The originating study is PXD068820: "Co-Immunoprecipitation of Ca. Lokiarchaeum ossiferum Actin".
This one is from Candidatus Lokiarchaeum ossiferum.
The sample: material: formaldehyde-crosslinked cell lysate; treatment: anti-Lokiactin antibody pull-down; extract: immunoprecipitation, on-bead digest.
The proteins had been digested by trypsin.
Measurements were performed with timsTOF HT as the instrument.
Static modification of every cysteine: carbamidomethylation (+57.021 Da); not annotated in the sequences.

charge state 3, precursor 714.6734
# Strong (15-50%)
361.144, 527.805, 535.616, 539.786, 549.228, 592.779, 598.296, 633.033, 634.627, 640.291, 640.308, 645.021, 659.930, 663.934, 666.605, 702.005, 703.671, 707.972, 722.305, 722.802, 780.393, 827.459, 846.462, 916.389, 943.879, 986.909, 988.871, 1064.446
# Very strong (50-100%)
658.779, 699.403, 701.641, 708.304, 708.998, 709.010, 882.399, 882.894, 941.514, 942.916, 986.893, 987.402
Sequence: (pyro)-QICAEHNLDHNGAPIGGDIK
Estimated probability: 0.90
Mods: cyclisation to pyroglutamate on the N-terminus
Elemental formula: C90H140N28O31S
Monoisotopic mass: 2140.9960 Da
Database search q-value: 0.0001
Taxon: Candidatus Lokiarchaeum
Order not fixed by the main ion series: Q1-D9, G12-A13, P14-K20
Assignments: 699.403 (y7); 827.459 (y9); 941.514 (y10); 539.786 (y11++); 1064.446 (b9); 708.998 (precursor-NH3+++)